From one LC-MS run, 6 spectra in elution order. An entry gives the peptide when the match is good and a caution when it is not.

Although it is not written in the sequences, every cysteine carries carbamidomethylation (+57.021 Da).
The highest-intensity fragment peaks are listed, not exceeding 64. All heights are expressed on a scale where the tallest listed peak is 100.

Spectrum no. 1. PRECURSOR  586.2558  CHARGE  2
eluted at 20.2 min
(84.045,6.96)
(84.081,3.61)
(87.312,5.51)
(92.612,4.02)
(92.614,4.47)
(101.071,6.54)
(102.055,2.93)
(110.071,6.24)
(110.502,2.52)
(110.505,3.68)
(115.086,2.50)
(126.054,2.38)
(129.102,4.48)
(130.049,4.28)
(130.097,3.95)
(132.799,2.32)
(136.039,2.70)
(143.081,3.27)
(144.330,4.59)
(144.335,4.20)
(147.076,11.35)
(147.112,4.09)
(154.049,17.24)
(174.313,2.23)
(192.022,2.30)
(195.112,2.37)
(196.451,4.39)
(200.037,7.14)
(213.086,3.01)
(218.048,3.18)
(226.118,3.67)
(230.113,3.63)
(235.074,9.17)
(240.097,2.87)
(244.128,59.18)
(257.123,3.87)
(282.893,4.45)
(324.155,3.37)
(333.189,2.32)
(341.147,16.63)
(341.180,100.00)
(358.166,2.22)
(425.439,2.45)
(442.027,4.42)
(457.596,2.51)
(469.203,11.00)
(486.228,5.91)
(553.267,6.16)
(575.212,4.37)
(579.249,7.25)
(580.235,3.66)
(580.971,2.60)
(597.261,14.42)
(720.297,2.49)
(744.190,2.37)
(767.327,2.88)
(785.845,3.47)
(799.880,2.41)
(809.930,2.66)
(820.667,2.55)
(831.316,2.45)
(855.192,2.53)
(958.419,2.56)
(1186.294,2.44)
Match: SM(+15.99)PDQQQPPQ [99%]
Modified residues: oxidation on M2
Molecular formula: C47H74N14O19S
Calculated mass: 1170.4975 Da
Mass error: -0.4 ppm
Observed mass: 1170.497 Da
Assigned peaks: [(147.076, "y1"), (244.128, "y2"), (341.180, "y3"), (235.074, "b2"), (575.212, "b5"), (130.049, "y1-NH3"), (226.118, "y2-H2O"), (324.155, "y3-NH3"), (767.327, "b7-CH4SO"), (195.112, "int PP"), (213.086, "int PD"), (257.123, "int QQ"), (469.203, "int PDQQ"), (597.261, "int PDQQQ"), (84.045, "imm. Q-NH3"), (101.071, "imm. Q")]

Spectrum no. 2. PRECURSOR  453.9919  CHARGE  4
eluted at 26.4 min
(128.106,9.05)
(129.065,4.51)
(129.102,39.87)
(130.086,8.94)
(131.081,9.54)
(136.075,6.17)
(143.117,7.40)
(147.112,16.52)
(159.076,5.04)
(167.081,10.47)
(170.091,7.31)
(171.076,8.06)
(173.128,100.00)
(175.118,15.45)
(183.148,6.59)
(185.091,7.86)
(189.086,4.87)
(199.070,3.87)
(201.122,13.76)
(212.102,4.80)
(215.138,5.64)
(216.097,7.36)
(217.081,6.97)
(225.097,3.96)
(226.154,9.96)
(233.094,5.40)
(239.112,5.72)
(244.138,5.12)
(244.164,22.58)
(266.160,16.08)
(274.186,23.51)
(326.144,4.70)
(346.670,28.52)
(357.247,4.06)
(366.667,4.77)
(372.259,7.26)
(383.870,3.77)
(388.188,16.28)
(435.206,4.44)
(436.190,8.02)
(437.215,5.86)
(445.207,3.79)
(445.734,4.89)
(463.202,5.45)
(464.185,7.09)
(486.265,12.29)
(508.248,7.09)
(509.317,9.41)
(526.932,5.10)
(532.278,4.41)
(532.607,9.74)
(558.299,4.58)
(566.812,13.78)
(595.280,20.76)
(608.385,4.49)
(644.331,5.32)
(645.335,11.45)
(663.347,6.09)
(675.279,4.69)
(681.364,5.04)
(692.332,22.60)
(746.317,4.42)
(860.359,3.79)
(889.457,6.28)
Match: SIQSQHPNANQVHKPK [90%]
Modified residues: none
Molecular formula: C77H125N27O24
Calculated mass: 1811.9391 Da
Mass error: -0.3 ppm
Observed mass: 1811.938 Da
Assigned peaks: [(147.112, "y1"), (244.164, "y2"), (372.259, "y3"), (509.317, "y4"), (608.385, "y5"), (566.812, "y10++"), (201.122, "b2"), (129.102, "y1-H2O"), (130.086, "y1-NH3"), (226.154, "y2-H2O"), (558.299, "y10-NH3++"), (173.128, "a2")]

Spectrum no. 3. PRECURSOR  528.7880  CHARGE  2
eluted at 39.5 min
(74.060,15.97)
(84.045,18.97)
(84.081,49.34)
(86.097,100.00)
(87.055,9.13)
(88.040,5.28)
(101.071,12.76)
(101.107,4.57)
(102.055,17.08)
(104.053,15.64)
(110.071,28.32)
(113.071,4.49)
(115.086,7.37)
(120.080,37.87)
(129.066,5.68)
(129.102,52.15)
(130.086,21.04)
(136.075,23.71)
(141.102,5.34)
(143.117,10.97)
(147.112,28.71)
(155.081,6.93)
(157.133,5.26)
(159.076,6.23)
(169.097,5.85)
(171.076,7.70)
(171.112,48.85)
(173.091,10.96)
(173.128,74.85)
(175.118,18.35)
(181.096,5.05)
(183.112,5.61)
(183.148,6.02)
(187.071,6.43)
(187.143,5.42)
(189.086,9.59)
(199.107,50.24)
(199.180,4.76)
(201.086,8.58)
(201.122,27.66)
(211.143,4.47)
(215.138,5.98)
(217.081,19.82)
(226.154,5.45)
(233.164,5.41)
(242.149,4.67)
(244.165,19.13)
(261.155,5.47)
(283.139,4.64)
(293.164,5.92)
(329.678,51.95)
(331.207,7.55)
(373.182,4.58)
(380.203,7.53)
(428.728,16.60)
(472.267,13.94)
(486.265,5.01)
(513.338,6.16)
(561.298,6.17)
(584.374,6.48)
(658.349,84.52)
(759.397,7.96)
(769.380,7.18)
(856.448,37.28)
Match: SLPTPTEGVR [99%]
Modified residues: none
Molecular formula: C45H77N13O16
Calculated mass: 1055.5611 Da
Mass error: +0.3 ppm
Observed mass: 1055.561 Da
Assigned peaks: [(175.118, "y1"), (331.207, "y3"), (561.298, "y5"), (658.349, "y6"), (329.678, "y6++"), (759.397, "y7"), (380.203, "y7++"), (856.448, "y8"), (428.728, "y8++"), (201.122, "b2"), (183.112, "b2-H2O"), (173.128, "a2"), (74.060, "imm. T"), (84.045, "imm. E-H2O"), (86.097, "imm. L/I"), (102.055, "imm. E")]

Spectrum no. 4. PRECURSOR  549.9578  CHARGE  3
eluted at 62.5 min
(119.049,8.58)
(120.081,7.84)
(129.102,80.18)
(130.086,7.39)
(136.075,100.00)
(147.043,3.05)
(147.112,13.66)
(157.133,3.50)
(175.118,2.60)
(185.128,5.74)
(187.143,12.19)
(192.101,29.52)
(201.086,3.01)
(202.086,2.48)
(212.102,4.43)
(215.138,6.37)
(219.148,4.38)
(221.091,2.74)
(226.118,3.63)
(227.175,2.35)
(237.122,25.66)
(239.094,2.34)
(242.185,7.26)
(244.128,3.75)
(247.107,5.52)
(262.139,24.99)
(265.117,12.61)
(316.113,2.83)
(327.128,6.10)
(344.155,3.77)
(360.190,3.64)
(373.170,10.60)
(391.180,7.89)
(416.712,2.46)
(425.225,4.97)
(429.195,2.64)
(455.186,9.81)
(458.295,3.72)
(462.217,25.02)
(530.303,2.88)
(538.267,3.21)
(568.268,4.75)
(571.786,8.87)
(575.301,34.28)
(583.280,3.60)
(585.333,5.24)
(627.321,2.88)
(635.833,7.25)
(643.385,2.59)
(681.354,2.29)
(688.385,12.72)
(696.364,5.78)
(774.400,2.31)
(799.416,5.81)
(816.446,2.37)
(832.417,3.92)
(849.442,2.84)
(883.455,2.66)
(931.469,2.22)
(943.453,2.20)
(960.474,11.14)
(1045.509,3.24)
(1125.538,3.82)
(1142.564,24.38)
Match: YTLKPNDQILAEDK [99%]
Modified residues: none
Molecular formula: C73H118N18O25
Calculated mass: 1646.8516 Da
Mass error: +0.0 ppm
Observed mass: 1646.852 Da
Assigned peaks: [(147.112, "y1"), (262.139, "y2"), (391.180, "y3"), (462.217, "y4"), (575.301, "y5"), (688.385, "y6"), (816.446, "y7"), (931.469, "y8"), (1045.509, "y9"), (1142.564, "y10"), (571.786, "y10++"), (635.833, "y11++"), (265.117, "b2"), (832.417, "b7"), (416.712, "b7++"), (960.474, "b8"), (129.102, "y1-H2O"), (130.086, "y1-NH3"), (244.128, "y2-H2O"), (373.170, "y3-H2O"), (799.416, "y7-NH3"), (1125.538, "y10-NH3"), (627.321, "y11-NH3++"), (247.107, "b2-H2O"), (360.190, "b3-H2O"), (585.333, "b5-H2O"), (943.453, "b8-NH3"), (237.122, "a2"), (157.133, "int LA-CO"), (185.128, "int LA"), (187.143, "int TL-CO"), (201.086, "int AE"), (212.102, "int PN"), (215.138, "int TL"), (227.175, "int IL"), (242.185, "int LK"), (316.113, "int AED"), (327.128, "int PND"), (429.195, "int LAED"), (455.186, "int PNDQ"), (568.268, "int PNDQI"), (681.354, "int PNDQIL"), (136.075, "imm. Y")]

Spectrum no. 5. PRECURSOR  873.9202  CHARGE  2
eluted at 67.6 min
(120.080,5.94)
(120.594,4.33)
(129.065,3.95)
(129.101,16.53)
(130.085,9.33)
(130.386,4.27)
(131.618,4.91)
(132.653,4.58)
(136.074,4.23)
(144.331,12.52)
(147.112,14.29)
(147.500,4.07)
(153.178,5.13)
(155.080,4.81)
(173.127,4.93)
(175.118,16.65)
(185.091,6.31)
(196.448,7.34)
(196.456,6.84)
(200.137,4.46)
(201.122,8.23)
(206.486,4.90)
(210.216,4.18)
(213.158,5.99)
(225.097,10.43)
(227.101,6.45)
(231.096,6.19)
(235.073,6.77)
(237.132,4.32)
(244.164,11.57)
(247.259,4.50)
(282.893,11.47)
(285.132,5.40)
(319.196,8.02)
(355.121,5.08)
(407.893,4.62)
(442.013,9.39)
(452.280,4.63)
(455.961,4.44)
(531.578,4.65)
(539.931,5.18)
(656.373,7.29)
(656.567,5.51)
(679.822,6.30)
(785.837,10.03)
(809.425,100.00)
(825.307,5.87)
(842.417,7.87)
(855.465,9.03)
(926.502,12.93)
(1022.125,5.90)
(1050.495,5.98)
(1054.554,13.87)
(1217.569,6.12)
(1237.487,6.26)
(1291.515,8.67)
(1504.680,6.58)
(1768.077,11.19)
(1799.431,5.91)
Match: SM(+15.99)EESLQAAQHSITAK [90%]
Modified residues: oxidation on M2
Molecular formula: C71H119N21O28S
Calculated mass: 1745.8254 Da
Mass error: +0.2 ppm
Observed mass: 1745.826 Da
Assigned peaks: [(147.112, "y1"), (319.196, "y3"), (656.373, "y6"), (855.465, "y8"), (926.502, "y9"), (1054.554, "y10"), (235.073, "b2"), (129.101, "y1-H2O"), (130.085, "y1-NH3"), (200.137, "y2-H2O"), (201.122, "y2-NH3")]

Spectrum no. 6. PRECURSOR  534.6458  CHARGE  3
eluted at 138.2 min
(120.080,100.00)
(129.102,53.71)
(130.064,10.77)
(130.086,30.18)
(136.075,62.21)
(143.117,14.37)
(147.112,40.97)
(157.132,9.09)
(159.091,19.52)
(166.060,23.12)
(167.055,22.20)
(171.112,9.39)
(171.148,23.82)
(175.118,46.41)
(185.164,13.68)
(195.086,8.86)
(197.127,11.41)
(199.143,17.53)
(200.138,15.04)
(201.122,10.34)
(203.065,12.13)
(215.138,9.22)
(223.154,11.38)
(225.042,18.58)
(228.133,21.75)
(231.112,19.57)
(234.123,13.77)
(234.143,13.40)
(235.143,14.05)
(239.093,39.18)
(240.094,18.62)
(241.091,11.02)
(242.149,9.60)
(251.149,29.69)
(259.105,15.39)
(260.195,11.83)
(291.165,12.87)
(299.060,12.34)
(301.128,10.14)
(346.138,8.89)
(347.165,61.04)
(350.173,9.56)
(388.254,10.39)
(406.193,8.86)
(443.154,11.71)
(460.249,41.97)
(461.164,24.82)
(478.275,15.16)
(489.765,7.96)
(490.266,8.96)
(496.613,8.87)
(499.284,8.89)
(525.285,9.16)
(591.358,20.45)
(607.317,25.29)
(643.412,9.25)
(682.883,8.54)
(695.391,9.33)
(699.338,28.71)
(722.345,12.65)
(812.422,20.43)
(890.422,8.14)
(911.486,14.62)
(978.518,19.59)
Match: VVALGIAPWGLVHNR [70%]; something unlisted [30%]
Observed mass: 1600.916 Da
Assigned peaks: [(175.118, "y1"), (525.285, "y4"), (695.391, "y6"), (978.518, "y8"), (489.765, "y8++"), (199.143, "b2"), (171.148, "a2"), (159.091, "imm. W"), (490.266, "y8++ isotope")]

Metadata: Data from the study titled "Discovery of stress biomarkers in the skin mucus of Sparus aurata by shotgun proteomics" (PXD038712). The sample under study is from Sparus aurata. Recorded for this sample: material: skin mucus; treatment: hypoxia. Proteins were subjected to digestion with trypsin. The mass spectrometer was Q Exactive.